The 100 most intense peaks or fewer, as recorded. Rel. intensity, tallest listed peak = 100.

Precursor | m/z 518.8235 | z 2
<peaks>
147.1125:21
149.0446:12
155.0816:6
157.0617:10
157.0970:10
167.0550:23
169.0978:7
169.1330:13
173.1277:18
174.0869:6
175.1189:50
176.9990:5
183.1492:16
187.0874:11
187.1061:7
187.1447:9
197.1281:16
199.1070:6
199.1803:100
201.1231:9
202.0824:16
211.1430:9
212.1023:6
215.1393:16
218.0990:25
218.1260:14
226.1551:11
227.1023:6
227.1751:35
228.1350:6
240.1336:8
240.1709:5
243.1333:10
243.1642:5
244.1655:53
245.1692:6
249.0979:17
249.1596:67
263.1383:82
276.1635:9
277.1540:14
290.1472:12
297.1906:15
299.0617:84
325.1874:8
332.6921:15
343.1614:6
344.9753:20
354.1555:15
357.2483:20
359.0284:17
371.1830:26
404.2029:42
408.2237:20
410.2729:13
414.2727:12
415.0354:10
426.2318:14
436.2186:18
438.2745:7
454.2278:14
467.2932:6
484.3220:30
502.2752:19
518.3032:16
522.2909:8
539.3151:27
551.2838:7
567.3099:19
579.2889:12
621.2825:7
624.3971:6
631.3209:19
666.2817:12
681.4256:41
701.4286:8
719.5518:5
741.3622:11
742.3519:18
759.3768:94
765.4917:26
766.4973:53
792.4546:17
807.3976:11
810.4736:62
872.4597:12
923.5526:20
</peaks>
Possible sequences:
#1 ILEGGPILPK (99%)
Modified residues: none
Matched intensity: 26%
Bond coverage: 8 of 9
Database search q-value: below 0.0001
Protein match: Targeting protein for Xklp2 (TPX2, Q9ULW0)
Taxon: Homo sapiens
Peak assignments:
y1 147.1125
a2 199.1803
int. GGP 212.1023
y2-H2O 226.1551
b2 227.1751
y2 244.1655
y2 13C 245.1692
int. GGPI 325.1874
y3 357.2483
a6 539.3151
b6 567.3099
y6 624.3971
y7 681.4256
y8-H2O 792.4546
y8 810.4736
y9 923.5526

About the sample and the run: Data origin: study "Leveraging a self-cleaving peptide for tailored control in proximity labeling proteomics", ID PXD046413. Origin (species): Homo sapiens. Recorded for this sample: material: cells; extract: streptavidin pull-down of biotinylated proteins. The protein sample was treated with trypsin for digestion. Source instrument: Q Exactive HF. Fragment peaks have been charge-reduced to 1+ wherever their charge could be determined.